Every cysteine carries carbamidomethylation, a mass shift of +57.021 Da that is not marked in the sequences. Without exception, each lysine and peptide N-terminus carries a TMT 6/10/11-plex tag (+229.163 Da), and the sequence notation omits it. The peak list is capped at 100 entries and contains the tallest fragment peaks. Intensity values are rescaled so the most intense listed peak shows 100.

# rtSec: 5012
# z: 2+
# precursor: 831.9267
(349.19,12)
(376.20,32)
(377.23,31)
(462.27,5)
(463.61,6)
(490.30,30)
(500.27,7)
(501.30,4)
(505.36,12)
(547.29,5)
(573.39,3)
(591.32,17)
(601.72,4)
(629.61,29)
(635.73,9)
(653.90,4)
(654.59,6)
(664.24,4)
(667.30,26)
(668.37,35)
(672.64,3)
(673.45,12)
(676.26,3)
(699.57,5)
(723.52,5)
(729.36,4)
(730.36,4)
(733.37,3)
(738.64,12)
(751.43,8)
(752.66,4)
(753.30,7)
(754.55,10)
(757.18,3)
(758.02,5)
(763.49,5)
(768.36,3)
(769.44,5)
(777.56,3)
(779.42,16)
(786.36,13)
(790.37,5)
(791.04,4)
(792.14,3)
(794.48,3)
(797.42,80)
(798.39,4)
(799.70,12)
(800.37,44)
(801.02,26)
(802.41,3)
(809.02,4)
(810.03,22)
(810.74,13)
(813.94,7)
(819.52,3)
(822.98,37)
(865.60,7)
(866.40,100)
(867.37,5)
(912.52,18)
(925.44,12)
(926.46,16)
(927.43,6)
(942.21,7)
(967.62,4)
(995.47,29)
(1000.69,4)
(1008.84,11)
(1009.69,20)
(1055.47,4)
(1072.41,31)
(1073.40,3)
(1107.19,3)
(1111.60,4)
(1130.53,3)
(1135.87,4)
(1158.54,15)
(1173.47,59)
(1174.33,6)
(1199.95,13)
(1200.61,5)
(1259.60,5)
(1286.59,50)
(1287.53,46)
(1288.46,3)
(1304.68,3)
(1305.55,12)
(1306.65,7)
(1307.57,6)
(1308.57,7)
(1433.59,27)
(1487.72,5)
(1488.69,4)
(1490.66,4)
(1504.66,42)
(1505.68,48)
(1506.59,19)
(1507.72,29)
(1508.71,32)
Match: FLTCDEYEK
Confidence in the match: confident
Competing matches: none
PTMs: only the fixed ones; Calculated mass: 1661.8377 Da; Share of listed intensity explained: 44%; Backbone bonds with an ion: 8 of 8; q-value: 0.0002; Protein match: Inositol 1,4,5-trisphosphate-gated calcium channel ITPR2 (ITPR2, Q14571); Protein positions: 250-258; Stretches of unproven order: none
Fragment annotation:
866.40	b5
797.42	y4
1173.47	y7
1286.59	y8
822.98	precursor-H2O 2+
668.37	y3
376.20	y1
1072.41	y6
490.30	b2
995.47	b6
912.52	y5
591.32	b3
779.42	y4-H2O
1158.54	b7
349.19	a1
505.36	y2
751.43	b4
1174.33	y7 M+1
867.37	b5 M+1
462.27	a2
1259.60	a8
798.39	y4 M+1
1055.47	y6-NH3
1130.53	a7
573.39	b3-H2O
1073.40	y6 M+1
733.37	b4-H2O

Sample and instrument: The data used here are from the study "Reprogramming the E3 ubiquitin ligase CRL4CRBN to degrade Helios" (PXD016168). Origin (species): Homo sapiens. Conditions of this sample: run type: fraction series; strain: Jurkat; material: cells; health: T-cell acute lymphoblastic leukemia cell line; time: 4 hours; tmt channels: vehicle (DMSO) x3, ALV1 1 µM, ALV2 1 µM; fraction: 4. Protein digestion was performed with trypsin. Run on Orbitrap Fusion Lumos, fragmented with CID. Fragment m/z values are accurate only to about 0.5.